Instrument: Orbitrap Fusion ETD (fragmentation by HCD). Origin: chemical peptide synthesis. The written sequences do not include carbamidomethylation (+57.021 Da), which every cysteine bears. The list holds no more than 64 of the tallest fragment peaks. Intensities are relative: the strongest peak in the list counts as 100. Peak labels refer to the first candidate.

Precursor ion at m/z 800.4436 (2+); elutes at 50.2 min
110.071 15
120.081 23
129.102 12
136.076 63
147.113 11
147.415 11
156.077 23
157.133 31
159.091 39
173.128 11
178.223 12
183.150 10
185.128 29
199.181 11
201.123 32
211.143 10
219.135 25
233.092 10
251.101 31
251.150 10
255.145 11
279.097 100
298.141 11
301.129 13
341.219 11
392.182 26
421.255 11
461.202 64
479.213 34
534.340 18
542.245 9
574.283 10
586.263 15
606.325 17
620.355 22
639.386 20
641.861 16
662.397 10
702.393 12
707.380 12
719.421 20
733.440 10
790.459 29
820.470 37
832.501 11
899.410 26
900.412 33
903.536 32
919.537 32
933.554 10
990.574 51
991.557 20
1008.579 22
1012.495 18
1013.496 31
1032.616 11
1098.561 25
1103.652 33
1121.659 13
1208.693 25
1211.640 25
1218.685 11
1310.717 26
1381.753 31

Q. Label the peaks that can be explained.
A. 219.14 = y2 +LS; 639.39 = y6; 1008.58 = y9 +QQL; 1121.66 = y10 +I; 1208.69 = y11 +S; 279.10 = b2 +YD; 392.18 = b3 +I; 479.21 = b4 +S; 1098.56 = b9; 1211.64 = b10 +L; 606.33 = b10^2; 1310.72 = b11 +V; 1381.75 = b12 +A; 201.12 = y2-H2O; 990.57 = y9-H2O; 991.56 = y9-NH3; 1103.65 = y10-H2O; 461.20 = b4-H2O; 574.28 = b5-H2O; 251.10 = a2; 157.13 = internal AL-CO; 185.13 = internal AL; 251.15 = internal LH; 421.26 = internal HLVA; 110.07 = H immonium; 136.08 = Y immonium

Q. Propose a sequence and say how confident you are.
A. YDISIQQLHLVALS (99%)

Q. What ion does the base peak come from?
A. m/z 279.097 represents b2, namely the first 2 residues (YD), charge 1+.

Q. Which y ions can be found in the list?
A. y2, y6, y9, y10 and y11.

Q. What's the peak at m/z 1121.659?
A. That's y10 at m/z 1121.659, in other words the last 10 residues (IQQLHLVALS), charge 1+.

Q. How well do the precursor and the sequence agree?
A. Calc. m/z 800.4407, error +3.6 ppm.